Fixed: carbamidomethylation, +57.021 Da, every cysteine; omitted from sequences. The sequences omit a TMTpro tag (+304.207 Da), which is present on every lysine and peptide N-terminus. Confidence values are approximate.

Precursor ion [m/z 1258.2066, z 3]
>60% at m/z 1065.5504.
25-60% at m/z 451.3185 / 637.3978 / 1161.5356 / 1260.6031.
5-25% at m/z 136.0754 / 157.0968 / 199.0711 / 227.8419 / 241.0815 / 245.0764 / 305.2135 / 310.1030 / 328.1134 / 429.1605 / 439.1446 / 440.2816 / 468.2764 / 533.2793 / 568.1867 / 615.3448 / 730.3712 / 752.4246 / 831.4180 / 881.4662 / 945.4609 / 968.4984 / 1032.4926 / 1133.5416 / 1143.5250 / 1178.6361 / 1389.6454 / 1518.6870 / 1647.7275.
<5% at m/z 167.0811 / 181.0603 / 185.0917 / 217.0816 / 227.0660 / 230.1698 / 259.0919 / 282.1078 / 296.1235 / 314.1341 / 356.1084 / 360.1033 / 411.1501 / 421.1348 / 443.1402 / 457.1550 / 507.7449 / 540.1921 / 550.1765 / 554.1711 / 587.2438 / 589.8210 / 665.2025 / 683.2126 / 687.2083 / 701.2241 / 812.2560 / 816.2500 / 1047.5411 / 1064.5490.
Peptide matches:
#1 YFDTNSEVEEES(+79.97)EEDEDYIPSEDWK: 0.70
#2 YFDTNSEVEEESEEDEDY(+79.97)IPSEDWK: 0.25
These differ only in where the modification sits.
Protein: Mesoderm induction early response protein 1 (MIER1, Q8N108)
Location: 155-179
Taxon: Homo sapiens
What each peak is, taking the likeliest candidate: 136.0754 immonium Y; 157.0968 int(PS-CO); 167.0811 int(PS-H2O); 185.0917 int(PS); 199.0711 int(DT-H2O); 217.0816 int(DT); 227.0660 int(ED-H2O); 241.0815 int(EE-H2O); 245.0764 int(ED); 259.0919 int(EE); 296.1235 int(PSE-H2O); 305.2135 whole tag; 314.1341 int(PSE); 360.1033 int(DED); 429.1605 int(PSED); 440.2816 a1; 451.3185 y1; 468.2764 b1; 533.2793 y6^2; 589.8210 y7^2; 615.3448 b2; 637.3978 y2; 730.3712 b3; 752.4246 y3; 831.4180 b4; 881.4662 y4; 945.4609 b5; 968.4984 y5; 1032.4926 b6; 1047.5411 y6-H2O; 1065.5504 y6; 1133.5416 a7; 1143.5250 b7-H2O; 1161.5356 b7; 1178.6361 y7; 1260.6031 b8; 1389.6454 b9; 1518.6870 b10; 1647.7275 b11

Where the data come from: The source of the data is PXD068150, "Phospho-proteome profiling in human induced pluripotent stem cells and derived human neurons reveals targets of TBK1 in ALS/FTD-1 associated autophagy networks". Sample organism: Homo sapiens. Sample conditions: method: TMTpro 18-plex, Orbitrap HCD MS2. Enzyme used for proteolysis: trypsin. Ion dissociation was performed by HCD.